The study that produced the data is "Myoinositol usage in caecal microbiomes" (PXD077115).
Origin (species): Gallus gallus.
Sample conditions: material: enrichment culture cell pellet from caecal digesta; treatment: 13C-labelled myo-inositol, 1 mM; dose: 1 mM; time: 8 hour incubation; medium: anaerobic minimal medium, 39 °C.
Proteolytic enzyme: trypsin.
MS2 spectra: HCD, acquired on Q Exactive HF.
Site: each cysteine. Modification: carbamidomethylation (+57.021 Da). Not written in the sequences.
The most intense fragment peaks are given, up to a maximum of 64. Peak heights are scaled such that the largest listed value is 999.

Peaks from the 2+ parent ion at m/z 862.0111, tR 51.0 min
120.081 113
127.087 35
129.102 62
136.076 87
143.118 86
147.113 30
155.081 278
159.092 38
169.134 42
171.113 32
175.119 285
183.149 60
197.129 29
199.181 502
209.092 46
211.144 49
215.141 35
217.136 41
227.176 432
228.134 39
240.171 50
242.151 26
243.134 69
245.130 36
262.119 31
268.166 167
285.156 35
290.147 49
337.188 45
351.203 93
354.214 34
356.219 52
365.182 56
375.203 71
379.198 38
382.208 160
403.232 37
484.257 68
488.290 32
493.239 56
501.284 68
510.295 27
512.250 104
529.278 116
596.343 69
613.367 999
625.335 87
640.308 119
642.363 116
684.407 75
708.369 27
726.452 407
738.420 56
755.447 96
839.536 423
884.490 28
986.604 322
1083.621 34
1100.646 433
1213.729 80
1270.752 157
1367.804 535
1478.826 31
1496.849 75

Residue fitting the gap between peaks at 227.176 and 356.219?
Measured gap 129.043 versus residue mass 129.043: a match to glutamate (E).

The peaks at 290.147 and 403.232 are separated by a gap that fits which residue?
Spacing 113.085 -> leucine or isoleucine (L/I), residue mass 113.084.

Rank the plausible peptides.
ILEPGLNFLIPLLDR (very strong)

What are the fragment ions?
imm F = 120.081, PG-CO internal = 127.087, GL-CO internal = 143.118, PG internal = 155.081, GL internal = 171.113, y1 = 175.119, IP-CO internal = 183.149, a2 = 199.181, IP internal = 211.144, LE-CO internal = 215.141, b2 = 227.176, LN internal = 228.134, LE internal = 243.134, NF internal = 262.119, PGL internal = 268.166, GLN internal = 285.156, y2 = 290.147, b3 = 356.219, LNF internal = 375.203, PGLN internal = 382.208, y3 = 403.232, LNFL internal = 488.290, b5 = 510.295, PGLNF internal = 529.278, y5-NH3 = 596.343, y5 = 613.367, PGLNFL internal = 642.363, y12++ = 684.407, y6 = 726.452, y7 = 839.536, b8 = 884.490, y8 = 986.604, y9-NH3 = 1083.621, y9 = 1100.646, y10 = 1213.729, y11 = 1270.752, y12 = 1367.804, y13-H2O = 1478.826, y13 = 1496.849

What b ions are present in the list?
b2, b3, b5 and b8.

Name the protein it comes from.
Stomatin-like protein 2, mitochondrial (STOML2, A0A8V0YBI3), residues 63 to 77.

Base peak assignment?
Peak at m/z 613.367, assigned y5: the last 5 residues (PLLDR), charge 1+.